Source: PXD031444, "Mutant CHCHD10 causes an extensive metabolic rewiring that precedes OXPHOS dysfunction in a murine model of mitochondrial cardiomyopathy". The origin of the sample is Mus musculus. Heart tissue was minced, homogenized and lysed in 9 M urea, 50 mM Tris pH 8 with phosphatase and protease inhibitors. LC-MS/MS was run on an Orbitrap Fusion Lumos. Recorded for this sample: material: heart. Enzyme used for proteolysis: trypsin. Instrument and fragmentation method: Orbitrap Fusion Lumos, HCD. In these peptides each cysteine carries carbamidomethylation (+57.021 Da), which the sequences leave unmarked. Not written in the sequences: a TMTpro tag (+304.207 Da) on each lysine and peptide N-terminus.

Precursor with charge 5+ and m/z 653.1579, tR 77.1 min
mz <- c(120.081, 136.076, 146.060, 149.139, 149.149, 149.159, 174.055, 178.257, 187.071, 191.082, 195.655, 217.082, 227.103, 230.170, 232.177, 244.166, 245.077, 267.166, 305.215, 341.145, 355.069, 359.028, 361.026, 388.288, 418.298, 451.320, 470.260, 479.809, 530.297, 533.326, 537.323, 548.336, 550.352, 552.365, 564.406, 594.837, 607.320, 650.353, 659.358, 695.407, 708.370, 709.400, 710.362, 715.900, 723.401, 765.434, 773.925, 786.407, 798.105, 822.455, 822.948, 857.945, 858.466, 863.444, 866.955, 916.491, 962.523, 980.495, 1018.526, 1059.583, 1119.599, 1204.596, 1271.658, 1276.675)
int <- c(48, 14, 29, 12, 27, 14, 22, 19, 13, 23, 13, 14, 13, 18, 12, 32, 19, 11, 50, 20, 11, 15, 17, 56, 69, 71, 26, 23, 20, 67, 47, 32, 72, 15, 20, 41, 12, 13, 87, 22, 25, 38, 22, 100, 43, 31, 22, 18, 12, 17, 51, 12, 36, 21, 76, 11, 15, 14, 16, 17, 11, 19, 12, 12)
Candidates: {"IDW(kyn)FKDEADVLEDDRTHIK": "90%"}
Modified residues: oxidation to kynurenine on W3 | Calculated monoisotopic mass: 3260.7499 Da | Error: +1.0 ppm | Bonds covered: 16 of 18 | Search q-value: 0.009 | Protein match: Titin (Ttn, A2ASS6) | Organism: Mus musculus | Residues whose order the peaks leave open: R15-H17
Ion assignments: 715.900 y9++, 659.358 y8++, 866.955 b9++, 451.320 y1+, 418.298 b1+, 533.326 b2+, 822.948 y11++, 305.215 tag ion, 120.081 imm. F, 537.323 y6++, 723.401 b3+, 594.837 y7++, 709.400 b6++, 858.466 y12++, 548.336 int(KD), 765.434 y10++, 479.809 y5++, 773.925 b7++, 695.407 a3+, 564.406 y2+, 245.077 int(DE), 980.495 y14++, 217.082 int(DE-CO), 650.353 y8-H2O++, 187.071 int(AD), 857.945 b9-H2O++, 798.105 y15+++, 916.491 b10++